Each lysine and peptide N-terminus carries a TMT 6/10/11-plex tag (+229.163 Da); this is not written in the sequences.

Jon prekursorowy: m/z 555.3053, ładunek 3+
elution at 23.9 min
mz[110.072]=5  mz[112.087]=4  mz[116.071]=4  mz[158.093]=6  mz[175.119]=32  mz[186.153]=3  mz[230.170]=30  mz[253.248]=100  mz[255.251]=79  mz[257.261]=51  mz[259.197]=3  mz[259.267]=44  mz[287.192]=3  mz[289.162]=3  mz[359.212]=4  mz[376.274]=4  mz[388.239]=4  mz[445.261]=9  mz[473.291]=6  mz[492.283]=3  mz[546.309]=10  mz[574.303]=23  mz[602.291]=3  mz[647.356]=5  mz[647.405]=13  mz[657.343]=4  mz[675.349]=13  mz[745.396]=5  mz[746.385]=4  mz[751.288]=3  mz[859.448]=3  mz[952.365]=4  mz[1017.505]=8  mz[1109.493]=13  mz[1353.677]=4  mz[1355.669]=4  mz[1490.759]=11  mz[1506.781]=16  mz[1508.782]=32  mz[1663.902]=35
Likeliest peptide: GTGETINDKDR
Estimated probability: 0.99
Mods: only the fixed ones; Formula: C63[13C]8H120N18[15N]2O25; Mass error: -0.1 ppm; Taxon: Pisum sativum; Residues whose order the peaks leave open: I6-D8, K9-D10
Fragment ions:
imm R-NH3	112.087
y1-NH3	158.093
y1	175.119
cleaved tag	230.170
a1	259.197
b1	287.192
b2	388.239
b3	445.261
a4	546.309
b4	574.303
a5	647.356
y3	647.405
b5-H2O	657.343
b5	675.349
b10^2	745.396
y5-NH3	859.448
b8	1017.505
precursor	1663.902

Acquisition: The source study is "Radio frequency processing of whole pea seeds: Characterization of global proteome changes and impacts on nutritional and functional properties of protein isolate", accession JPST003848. Origin (species): Lathyrus oleraceus subsp. oleraceus. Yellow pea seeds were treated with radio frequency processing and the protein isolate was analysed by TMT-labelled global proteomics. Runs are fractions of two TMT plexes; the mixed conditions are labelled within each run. Sample conditions: material: seed protein isolate. Proteins were cut into peptides with trypsin. Instrument of acquisition: Q Exactive.